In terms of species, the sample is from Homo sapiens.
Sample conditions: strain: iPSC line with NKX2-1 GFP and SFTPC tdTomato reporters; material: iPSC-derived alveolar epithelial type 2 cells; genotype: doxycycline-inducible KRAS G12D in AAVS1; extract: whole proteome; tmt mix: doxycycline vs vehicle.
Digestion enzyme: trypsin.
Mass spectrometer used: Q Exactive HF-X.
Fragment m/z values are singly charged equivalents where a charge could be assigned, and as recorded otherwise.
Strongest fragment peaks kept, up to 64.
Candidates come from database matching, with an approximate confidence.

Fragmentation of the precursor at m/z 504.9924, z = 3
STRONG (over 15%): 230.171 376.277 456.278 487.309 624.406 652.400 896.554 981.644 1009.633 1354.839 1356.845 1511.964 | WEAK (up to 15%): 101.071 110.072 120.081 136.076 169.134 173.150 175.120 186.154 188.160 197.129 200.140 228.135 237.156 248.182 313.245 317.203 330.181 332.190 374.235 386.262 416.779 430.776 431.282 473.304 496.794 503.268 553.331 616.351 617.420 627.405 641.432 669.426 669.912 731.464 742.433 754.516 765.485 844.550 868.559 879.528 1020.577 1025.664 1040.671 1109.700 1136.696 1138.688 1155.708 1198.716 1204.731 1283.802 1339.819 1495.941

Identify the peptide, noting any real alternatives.
[+229.1629]-SRPVINIQK[+229.1629] (99%)

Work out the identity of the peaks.
101.071 → imm(Q)
169.134 → int. PV-CO
197.129 → int. PV
200.140 → int. IN-CO
228.135 → int. IN
230.171 → tag ion
237.156 → b2 2+
317.203 → b1
376.277 → y1
456.278 → b2-NH3
473.304 → b2
487.309 → y2-NH3
553.331 → b3-NH3
617.420 → y3
641.432 → a4
652.400 → b4-NH3
669.426 → b4
731.464 → y4
765.485 → b5-NH3
844.550 → y5
868.559 → a6
879.528 → b6-NH3
896.554 → b6
981.644 → a7
1009.633 → b7
1040.671 → y7

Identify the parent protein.
Integrin alpha-6 (ITGA6, P23229), residues 503 to 511.

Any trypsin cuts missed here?
Zero.

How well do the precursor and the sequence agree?
That is an error of 0.0 ppm, since the calculated m/z is 504.9924.

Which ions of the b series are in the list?
b1, b2, b4, b6 and b7.